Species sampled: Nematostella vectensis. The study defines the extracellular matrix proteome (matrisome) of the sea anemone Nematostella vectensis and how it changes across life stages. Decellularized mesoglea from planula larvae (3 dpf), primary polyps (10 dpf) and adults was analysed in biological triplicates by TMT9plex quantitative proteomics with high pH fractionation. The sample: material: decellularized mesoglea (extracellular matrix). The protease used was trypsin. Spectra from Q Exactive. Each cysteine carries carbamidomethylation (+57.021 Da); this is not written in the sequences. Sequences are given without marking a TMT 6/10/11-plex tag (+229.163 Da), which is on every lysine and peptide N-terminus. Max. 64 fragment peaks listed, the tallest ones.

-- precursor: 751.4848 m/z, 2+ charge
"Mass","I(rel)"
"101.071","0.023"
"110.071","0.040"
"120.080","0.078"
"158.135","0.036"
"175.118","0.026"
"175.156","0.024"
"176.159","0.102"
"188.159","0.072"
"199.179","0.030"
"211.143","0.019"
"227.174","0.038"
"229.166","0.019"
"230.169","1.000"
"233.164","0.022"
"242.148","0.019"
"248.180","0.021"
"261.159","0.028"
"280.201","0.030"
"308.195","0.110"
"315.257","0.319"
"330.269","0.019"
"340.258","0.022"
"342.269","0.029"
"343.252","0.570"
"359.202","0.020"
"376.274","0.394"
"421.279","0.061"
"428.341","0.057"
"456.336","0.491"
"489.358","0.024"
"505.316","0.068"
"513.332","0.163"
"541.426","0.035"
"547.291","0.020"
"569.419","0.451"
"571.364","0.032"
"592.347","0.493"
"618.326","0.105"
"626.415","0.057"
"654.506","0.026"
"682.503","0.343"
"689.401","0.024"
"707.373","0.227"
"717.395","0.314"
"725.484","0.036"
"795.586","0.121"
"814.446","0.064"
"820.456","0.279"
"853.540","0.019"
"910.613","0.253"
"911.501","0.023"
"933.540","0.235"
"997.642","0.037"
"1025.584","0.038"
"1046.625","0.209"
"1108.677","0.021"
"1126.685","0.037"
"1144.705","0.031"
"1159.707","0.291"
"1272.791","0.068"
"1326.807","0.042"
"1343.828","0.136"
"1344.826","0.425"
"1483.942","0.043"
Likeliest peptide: ILLLLDSEK
How sure: 0.99
Mods: only the fixed ones
Calculated monoisotopic mass: 1500.9533 Da
Mass error: +1.2 ppm
Intensity explained: 71%
Bond coverage: 8 of 8
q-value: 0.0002
Observed mass: 1500.955 Da
Residues the ladder does not order: none
Assignments: cleaved tag 230.17, b1 343.25, y3 592.35, b2 456.34, b3 569.42, y1 376.27, b4 682.50, a1 315.26, y8 1159.71, y5 820.46, b6 910.61, y6 933.54, y4 707.37, y7 1046.63, b5 795.59, y2 505.32, a2 428.34, int. LL 227.17, b7 997.64, b8 1126.69, a3 541.43, int. LL-CO 199.18, a4 654.51, int. LLL 340.26, b8-H2O 1108.68